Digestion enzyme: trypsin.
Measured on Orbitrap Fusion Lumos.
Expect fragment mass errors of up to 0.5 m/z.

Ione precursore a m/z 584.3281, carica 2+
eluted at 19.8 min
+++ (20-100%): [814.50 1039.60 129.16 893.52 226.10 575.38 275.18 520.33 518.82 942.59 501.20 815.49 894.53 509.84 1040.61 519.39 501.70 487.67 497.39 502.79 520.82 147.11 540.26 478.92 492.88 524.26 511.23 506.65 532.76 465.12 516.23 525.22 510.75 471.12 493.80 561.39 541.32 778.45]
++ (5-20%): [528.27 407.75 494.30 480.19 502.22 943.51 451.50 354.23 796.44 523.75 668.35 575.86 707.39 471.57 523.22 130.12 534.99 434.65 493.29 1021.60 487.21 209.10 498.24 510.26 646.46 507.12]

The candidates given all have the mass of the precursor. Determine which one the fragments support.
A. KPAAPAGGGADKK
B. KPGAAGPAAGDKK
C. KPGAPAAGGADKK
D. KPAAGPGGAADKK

Pick C, KPGAPAAGGADKK. b and y ions matched in the spectrum: 15 for A, 14 for B, 18 for C and 15 for D.

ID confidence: 99%
Fragment matches: 129.16 y1-H2O | 147.11 y1 | 209.10 b2-NH3 | 226.10 b2 | 275.18 y2 | 354.23 b4 | 407.75 y9++ | 520.33 y12++ | 646.46 y7 | 707.39 b9 | 778.45 b10 | 796.44 y9-H2O | 814.50 y9 | 815.49 y9 isotope | 893.52 b11 | 894.53 b11 isotope | 942.59 y11 | 943.51 y11 isotope | 1021.60 b12 | 1039.60 y12 | 1040.61 y12 isotope